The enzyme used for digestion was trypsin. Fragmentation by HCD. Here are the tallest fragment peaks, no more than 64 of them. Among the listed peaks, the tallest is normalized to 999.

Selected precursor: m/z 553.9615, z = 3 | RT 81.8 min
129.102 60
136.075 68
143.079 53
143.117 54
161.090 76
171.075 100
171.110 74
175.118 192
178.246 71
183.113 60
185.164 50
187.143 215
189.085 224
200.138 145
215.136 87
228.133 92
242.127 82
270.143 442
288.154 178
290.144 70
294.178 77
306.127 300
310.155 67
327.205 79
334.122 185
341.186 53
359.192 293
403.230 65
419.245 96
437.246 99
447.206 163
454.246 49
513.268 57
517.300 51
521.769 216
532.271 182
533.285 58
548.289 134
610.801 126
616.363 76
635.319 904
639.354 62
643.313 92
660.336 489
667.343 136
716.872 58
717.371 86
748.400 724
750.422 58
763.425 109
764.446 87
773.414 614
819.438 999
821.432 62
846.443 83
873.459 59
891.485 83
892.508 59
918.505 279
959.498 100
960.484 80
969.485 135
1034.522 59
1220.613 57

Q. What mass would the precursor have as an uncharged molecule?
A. (m/z − 1.00728) × 3 = 1658.863 Da.

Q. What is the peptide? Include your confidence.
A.
1. NLVIGESTWEEVKR: 0.99

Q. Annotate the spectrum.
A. 175.118 = y1; 200.138 = a2; 228.133 = b2; 327.205 = b3; 548.289 = precursor-NH3+++; 610.801 = y10++; 667.343 = y11++; 716.872 = y12++; 717.371 = y12++ iso1; 773.414 = y13++; 846.443 = y6; 1034.522 = y8
Likely co-fragmented peptide: STVAISEIMR, 2+, precursor 553.80. Ions: 189.085 = b2; 288.154 = b3; 359.192 = b4; 419.245 = y3; 635.319 = y5; 748.400 = y6; 819.438 = y7; 918.505 = y8